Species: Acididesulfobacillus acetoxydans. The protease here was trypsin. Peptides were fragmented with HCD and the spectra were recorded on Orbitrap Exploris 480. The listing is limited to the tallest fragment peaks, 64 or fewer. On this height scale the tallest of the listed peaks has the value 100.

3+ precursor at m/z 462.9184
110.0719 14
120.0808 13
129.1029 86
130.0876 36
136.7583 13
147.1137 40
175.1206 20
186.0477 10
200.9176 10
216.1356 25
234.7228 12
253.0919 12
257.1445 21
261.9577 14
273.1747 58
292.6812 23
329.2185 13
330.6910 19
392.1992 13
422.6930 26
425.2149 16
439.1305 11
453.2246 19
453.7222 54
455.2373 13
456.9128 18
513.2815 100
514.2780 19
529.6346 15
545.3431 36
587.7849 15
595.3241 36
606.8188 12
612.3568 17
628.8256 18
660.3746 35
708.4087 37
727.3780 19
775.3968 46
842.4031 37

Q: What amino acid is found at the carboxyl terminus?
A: Lysine (K)

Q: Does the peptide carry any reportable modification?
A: Modifications to report: none.

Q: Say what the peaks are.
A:
147.11	y1 +K
545.34	y4 +LRE
273.17	y4 2+
660.37	y5 +D
330.69	y5 2+
775.40	y6 +D
513.28	b4
257.14	b4 2+
612.36	b5 +V
727.38	b6 +D
842.40	b7 +D
129.10	y1-H2O
130.09	y1-NH3
628.83	y10-NH3 2+
595.32	b5-NH3
456.91	precursor-H2O 3+

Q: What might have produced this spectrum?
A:
* LRQDVDDLREK, secure, 99%

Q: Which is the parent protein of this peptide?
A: ABC-1 domain protein (DEACI_0845, A0A8S0VVX7), residues 352 to 362.

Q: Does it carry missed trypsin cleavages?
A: 2 missed: after R2 and R9.

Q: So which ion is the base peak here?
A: The signal at m/z 513.2815 is annotated b4: the first 4 residues (LRQD), charge 1+.